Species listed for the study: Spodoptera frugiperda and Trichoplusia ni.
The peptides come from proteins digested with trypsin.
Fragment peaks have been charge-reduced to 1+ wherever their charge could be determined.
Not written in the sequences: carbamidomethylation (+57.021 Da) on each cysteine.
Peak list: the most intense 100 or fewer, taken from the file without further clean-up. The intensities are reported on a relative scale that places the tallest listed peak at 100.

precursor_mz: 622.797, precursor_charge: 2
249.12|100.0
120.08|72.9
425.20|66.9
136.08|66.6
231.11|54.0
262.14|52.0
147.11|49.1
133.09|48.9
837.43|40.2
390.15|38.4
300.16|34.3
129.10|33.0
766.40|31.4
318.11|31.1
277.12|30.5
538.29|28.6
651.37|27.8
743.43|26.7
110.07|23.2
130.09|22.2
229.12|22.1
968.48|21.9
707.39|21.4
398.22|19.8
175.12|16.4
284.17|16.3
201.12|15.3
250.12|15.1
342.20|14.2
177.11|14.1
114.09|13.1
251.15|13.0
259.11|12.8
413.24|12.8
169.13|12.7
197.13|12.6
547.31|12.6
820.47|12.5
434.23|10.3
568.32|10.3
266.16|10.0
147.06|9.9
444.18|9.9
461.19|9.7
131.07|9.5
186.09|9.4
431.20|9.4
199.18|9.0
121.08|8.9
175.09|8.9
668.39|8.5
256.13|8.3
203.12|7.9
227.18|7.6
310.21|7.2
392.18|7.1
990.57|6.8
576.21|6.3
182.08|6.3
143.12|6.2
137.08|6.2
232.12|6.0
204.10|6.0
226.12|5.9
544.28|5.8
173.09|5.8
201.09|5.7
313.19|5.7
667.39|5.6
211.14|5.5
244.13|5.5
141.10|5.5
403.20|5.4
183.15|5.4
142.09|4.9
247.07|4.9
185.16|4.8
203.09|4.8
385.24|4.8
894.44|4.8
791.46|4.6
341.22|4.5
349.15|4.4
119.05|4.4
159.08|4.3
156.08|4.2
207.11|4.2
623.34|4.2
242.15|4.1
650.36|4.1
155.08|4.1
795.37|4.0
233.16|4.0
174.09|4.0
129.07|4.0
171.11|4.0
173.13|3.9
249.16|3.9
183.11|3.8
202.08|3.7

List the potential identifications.
1) EFMADLLYDK (prob. 99%)

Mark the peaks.
imm(F): 120.08
imm(F) M+1: 121.08
y1-H2O: 129.10
y1-NH3: 130.09
imm(Y): 136.08
imm(Y) M+1: 137.08
y1: 147.11
internal MA-CO: 175.09
internal LL-CO: 199.18
internal DL-CO: 201.12
internal MA: 203.09
internal LL: 227.18
internal DL: 229.12
y2-H2O: 244.13
a2: 249.12
a2 M+1: 250.12
b2-H2O: 259.11
y2: 262.14
b2: 277.12
internal ADL: 300.16
internal MAD: 318.11
internal DLL: 342.20
b3-H2O: 390.15
internal LYD: 392.18
internal ADLL: 413.24
y3: 425.20
internal MADL: 431.20
y4: 538.29
b5-H2O: 576.21
y5: 651.37
y6: 766.40
y7: 837.43
y8: 968.48

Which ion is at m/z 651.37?
It is y5 at m/z 651.37: the last 5 residues (LLYDK), charge 1+.